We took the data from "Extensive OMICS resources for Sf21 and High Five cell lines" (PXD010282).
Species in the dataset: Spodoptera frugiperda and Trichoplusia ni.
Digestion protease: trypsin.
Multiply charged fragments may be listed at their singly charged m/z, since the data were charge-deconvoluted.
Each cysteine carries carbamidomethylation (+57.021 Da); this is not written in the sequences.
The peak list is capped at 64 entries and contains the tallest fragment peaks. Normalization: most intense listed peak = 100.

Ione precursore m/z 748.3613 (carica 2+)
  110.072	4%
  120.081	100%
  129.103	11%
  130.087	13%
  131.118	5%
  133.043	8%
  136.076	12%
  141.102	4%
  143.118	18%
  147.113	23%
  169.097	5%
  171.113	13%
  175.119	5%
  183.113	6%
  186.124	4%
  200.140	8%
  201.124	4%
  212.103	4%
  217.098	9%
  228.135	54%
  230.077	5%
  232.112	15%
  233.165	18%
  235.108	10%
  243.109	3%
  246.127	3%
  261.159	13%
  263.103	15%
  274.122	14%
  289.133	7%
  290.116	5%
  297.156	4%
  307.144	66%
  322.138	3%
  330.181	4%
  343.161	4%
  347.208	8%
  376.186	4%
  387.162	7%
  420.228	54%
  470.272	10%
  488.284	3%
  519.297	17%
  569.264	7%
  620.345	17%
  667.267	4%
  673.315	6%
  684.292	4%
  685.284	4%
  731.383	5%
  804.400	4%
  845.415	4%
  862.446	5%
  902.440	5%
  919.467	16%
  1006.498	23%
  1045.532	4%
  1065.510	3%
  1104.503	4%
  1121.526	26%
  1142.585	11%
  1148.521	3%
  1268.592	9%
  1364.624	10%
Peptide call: GGLFDSGNQTVLCK - 0.99
Mods: only the fixed ones
Chemical formula: C63H102N18O22S
Precursor error: -3.8 ppm
Cleavages seen: 10 of 13
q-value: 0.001
From protein: Nucleoporin 88 (LOC118275097, A0A9R0DT70)
Position in protein: 114-127
Organism: Spodoptera frugiperda
Measured neutral mass: 1494.708 Da
Stretches of unproven order: G1-L3, N8-Q9
Peak annotations: 147.113 y1, 307.144 y2, 420.228 y3, 519.297 y4, 620.345 y5, 862.446 y7, 919.467 y8, 1006.498 y9, 1121.526 y10, 1268.592 y11, 228.135 b3, 129.103 y1-H2O, 130.087 y1-NH3, 289.133 y2-H2O, 290.116 y2-NH3, 731.383 y6-NH3, 845.415 y7-NH3, 902.440 y8-NH3, 1104.503 y10-NH3, 200.140 a3, 143.118 GL-CO internal, 171.113 GL internal, 183.113 TV-H2O internal, 201.124 TV internal, 233.165 LF-CO internal, 235.108 FD-CO internal, 243.109 NQ internal, 246.127 LC-CO internal, 261.159 LF internal, 263.103 FD internal, 274.122 LC internal, 376.186 LFD internal, 387.162 SGNQ internal, 120.081 Imm-F, 133.043 Imm-C(cam)